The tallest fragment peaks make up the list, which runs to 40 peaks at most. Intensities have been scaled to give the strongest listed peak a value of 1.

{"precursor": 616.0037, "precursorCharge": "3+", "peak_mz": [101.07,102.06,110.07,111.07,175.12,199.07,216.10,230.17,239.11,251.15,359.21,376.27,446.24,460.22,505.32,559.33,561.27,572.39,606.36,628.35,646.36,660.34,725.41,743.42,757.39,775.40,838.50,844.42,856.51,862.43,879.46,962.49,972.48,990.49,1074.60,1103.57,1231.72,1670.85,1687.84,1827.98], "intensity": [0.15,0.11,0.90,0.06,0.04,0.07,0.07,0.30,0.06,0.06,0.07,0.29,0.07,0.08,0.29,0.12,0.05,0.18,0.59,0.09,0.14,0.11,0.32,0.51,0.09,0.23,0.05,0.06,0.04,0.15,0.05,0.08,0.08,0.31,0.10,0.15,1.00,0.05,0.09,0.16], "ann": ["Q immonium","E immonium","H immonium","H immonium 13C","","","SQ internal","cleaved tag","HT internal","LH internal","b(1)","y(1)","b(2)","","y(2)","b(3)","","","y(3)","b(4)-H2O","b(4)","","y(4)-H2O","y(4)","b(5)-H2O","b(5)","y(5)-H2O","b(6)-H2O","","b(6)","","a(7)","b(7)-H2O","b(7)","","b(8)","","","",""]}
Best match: [TMT6plex]-ESLSESQLHTEK[TMT6plex]
Posterior probability: 99%
Modified residues: a TMT 6/10/11-plex tag on the N-terminus and a TMT 6/10/11-plex tag on K12
Precursor mass error: +0.4 ppm
Matched intensity: 73%
Backbone bonds with an ion: 11 of 11
Measured neutral mass: 1844.989 Da
Residues whose order the peaks leave open: none

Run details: The sample was prepared from Nematostella vectensis. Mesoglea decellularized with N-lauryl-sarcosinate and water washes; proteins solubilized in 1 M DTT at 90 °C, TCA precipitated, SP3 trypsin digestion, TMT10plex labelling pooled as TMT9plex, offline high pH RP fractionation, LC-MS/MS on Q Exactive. Sample details: material: decellularized mesoglea (extracellular matrix). The peptides come from proteins digested with trypsin. The measurements were made on Q Exactive.